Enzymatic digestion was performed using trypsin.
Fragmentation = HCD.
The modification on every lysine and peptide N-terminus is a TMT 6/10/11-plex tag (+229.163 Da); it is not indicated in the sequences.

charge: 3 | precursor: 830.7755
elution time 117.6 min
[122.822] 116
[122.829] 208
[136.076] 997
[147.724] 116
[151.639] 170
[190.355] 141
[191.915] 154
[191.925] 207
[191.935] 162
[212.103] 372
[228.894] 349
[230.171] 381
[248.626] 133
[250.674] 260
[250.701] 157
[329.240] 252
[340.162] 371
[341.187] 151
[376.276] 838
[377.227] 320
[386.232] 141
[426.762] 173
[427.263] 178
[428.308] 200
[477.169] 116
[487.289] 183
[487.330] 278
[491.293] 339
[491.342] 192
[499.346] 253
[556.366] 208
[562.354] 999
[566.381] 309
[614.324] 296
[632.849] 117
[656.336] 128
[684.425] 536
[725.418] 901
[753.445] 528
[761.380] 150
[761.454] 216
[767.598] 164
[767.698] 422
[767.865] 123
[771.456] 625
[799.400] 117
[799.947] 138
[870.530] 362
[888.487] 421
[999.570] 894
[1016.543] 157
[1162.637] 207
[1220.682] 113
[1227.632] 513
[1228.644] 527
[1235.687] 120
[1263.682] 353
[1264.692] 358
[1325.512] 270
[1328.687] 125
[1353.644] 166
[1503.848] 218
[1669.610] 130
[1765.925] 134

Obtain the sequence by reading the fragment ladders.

The 3+ precursor ion, m/z 830.7755, has neutral mass 2489.305 Da.

The y ions, taken from the C-terminus, build up from water plus a proton (19.018):
y1 376.276: +357.258 = K(+229.16)
y2 562.354: +186.078 = W
y3 725.418: +163.064 = Y
y4 888.487: +163.069 = Y
y5 1016.543: +128.056 = Q
y7 1227.632: +211.089 = possibly N + P
y8 1328.687: +101.055 = T
Intact peptide (MH+) less the final y ion: 1161.62 = a gap, not read here

b-ion ladder, read starting at the N-terminus, from a single proton (1.007):
b1 329.240: +328.233 = V with the terminal +229.16
b2 428.308: +99.068 = V
b3 499.346: +71.038 = A
b4 556.366: +57.020 = G
b5 684.425: +128.059 = Q
b6 771.456: +87.031 = S
b7 870.530: +99.074 = V
b8 999.570: +129.040 = E
b9 1162.637: +163.067 = Y
b10 1263.682: +101.045 = T

Together the steps give VVAGQSVEYT(211.089 Da)QYYWK, with each open stretch written as its mass.

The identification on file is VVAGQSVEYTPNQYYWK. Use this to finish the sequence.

Gap 211.089 -> PN (211.096)
The whole peptide comes to 2489.300 Da, against 2489.305 measured.

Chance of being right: 99%
Fragment annotation: immonium Y (136.076) | int(PN) (212.103) | tag ion (230.171) | b(1) (329.240) | int(PNQ) (340.162) | y(1) (376.276) | b(2) (428.308) | b(3) (499.346) | b(4) (556.366) | y(2) (562.354) | y(7)^2+ (614.324) | y(8)-NH3^2+ (656.336) | b(5) (684.425) | y(3) (725.418) | b(6)-H2O (753.445) | b(6) (771.456) | b(7) (870.530) | y(4) (888.487) | b(8) (999.570) | y(5) (1016.543) | b(9) (1162.637) | y(7) (1227.632) | y(7) isotope (1228.644) | a(10) (1235.687) | b(10) (1263.682) | b(10) isotope (1264.692) | y(8) (1328.687) | b(14) (1765.925)